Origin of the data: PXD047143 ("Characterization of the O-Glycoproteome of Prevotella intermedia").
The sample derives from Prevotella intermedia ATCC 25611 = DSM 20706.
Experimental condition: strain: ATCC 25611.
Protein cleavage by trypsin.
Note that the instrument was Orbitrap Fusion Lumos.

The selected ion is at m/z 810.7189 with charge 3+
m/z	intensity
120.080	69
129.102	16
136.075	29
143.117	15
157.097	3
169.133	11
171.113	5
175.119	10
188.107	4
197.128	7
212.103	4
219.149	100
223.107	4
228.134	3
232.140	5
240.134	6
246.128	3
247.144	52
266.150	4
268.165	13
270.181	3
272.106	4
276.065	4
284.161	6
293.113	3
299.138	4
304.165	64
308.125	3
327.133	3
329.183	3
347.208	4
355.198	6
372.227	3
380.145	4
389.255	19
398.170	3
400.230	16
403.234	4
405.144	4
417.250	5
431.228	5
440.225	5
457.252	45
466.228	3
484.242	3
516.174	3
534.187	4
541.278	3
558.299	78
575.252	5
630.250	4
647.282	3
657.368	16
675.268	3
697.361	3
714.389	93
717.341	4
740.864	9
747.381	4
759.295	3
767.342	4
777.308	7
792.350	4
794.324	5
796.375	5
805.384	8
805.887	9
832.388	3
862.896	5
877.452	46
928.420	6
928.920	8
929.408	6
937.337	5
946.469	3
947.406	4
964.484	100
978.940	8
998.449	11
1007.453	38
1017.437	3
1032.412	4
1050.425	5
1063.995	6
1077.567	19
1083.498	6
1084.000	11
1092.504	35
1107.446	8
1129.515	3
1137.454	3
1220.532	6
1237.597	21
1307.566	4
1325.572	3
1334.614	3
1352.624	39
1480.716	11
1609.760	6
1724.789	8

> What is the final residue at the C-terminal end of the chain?
R (arginine).

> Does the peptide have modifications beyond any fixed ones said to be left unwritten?
Yes; carbamidomethylation on C12.

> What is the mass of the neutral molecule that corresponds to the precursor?
First m/z − 1.00728, then × 3: 2429.135 Da.

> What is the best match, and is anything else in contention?
1. FVGIGTMDEKDC(+57.02)ISYGVTGPAGR, very high

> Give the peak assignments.
120.080	Imm-F
129.102	internal VG-CO
136.075	Imm-Y
143.117	internal GI-CO
157.097	internal VG
171.113	internal GI
175.119	y1
219.149	a2
228.134	internal GIG
232.140	y2
247.144	b2
270.181	internal VGI
276.065	internal DC(+57.02)
304.165	b3
308.125	internal SYG
329.183	internal GIGT
355.198	internal VTGP
389.255	a4
400.230	y4
405.144	internal GTMD
417.250	b4
440.225	y5-NH3
457.252	y5
541.278	y6-NH3
558.299	y6
657.368	y7
697.361	y8-NH3
714.389	y8
740.864	y14++
796.375	y15-H2O++
805.384	y15++
805.887	y15++ iso1
862.896	y16++
877.452	y9
928.420	y17++
928.920	y17++ iso1
946.469	y10-H2O
964.484	y10
978.940	y18++
998.449	y19-H2O++
1007.453	y19++
1063.995	y20++
1077.567	y11
1083.498	y21-H2O++
1084.000	y21-NH3++
1092.504	y21++
1237.597	y12
1334.614	y13-H2O
1352.624	y13
1480.716	y14
1609.760	y15
1724.789	y16

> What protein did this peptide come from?
NADH dehydrogenase (Ubiquinone) chain D (CTI18_11010, A0A0T7APS9), residues 358 to 380 (shared; other genes: 8).